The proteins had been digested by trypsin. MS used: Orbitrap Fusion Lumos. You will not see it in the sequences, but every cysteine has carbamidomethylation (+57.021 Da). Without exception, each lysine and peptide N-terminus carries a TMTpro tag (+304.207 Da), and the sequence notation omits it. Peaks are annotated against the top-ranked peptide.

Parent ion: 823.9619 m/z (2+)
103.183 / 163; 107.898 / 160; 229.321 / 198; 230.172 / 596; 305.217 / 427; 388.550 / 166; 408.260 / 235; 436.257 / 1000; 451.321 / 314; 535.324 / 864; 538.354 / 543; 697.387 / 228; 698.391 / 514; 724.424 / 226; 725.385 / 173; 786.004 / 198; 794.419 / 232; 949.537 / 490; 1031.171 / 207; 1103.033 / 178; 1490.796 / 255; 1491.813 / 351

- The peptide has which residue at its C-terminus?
  Lysine, K.

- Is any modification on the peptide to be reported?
  None to report.

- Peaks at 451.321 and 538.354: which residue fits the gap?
  For a gap of 87.033, the match is serine (S), with residue mass 87.032.

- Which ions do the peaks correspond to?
  b1+ (436.257) | b2+ (535.324) | y2+ (538.354) | b3+ (698.391) | y6+ (949.537) | tag ion (305.217) | y1+ (451.321) | a1+ (408.260) | y4+ (724.424)

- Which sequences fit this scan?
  {"MVYPQADSK": "99%"}